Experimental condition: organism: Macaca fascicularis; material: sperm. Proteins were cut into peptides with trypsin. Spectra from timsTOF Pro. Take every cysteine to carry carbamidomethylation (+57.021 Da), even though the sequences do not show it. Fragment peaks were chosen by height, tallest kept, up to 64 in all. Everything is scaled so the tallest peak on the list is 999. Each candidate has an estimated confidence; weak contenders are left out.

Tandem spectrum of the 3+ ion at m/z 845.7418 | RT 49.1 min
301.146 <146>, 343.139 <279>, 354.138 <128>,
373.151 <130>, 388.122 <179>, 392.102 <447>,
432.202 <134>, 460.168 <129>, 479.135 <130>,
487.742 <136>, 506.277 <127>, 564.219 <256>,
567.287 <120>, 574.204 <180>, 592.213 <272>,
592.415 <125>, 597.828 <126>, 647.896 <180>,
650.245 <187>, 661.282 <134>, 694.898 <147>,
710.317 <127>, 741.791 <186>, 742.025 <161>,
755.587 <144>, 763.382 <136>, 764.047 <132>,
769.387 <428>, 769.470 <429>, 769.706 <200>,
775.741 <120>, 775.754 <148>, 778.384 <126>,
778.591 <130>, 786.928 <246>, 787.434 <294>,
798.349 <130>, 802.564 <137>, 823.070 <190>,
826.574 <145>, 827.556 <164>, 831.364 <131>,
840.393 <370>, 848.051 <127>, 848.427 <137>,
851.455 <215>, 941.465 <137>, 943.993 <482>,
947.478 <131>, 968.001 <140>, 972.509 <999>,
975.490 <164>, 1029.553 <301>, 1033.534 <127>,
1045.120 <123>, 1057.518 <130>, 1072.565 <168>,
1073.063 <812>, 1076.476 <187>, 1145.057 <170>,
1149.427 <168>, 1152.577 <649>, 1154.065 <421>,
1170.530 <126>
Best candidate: ACCSLGGEQGQPVHIGDPELLGIK
Match confidence: 90%
PTMs: only the fixed ones
Elemental formula: C107H175N31O36S2
Calculated mass: 2534.2257 Da
Error: -8.7 ppm
Explained intensity: 33%
Bond coverage: 7 of 23
Neutral mass: 2534.204 Da
Order not fixed by the main ion series: A1-C2, G7-Q9, G10-D17, P18-K24
Matched peaks:
  392.102 b3+
  479.135 b4+
  564.219 a5+
  574.204 b5-H2O+
  592.213 b5+
  769.470 y7+
  786.928 y15++
  787.434 y15++ isotope
  943.993 y18++
  972.509 y19++
  1072.565 y21++
  1152.577 y22++